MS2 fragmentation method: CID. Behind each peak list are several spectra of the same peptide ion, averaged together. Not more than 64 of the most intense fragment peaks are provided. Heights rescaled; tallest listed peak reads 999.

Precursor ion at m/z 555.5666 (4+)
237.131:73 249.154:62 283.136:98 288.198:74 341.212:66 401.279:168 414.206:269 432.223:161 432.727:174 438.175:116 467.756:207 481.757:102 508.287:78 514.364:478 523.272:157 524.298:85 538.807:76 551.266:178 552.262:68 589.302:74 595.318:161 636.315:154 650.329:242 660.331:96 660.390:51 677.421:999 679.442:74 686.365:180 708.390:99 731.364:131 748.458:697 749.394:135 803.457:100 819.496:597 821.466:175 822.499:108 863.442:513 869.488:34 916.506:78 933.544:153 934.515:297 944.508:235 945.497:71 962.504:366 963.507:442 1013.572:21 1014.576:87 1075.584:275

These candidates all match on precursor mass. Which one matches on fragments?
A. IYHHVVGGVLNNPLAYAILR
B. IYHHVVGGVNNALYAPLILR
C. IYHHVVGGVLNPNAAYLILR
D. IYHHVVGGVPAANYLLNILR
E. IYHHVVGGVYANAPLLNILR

Answer: C, IYHHVVGGVLNPNAAYLILR.

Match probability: 99%
Annotated peaks:
mz,ion
677.42,y5
748.46,y6
819.50,y7
863.44,b8
514.36,y4
963.51,b9 M+1
962.50,b9
934.52,a9
1075.58,b10
414.21,b3
650.33,b5
944.51,b9-H2O
551.27,b4
432.73,b8++ M+1
401.28,y3
432.22,b8++
595.32,b11++
523.27,a4
933.54,y8
749.39,b6
438.18,int. YHH
481.76,b9++
283.14,int. PNA
916.51,y8-NH3
288.20,y2
237.13,int. HV
945.50,b9-H2O M+1
552.26,b4 M+1
249.15,a2
660.39,y5-NH3
1013.57,y9-NH3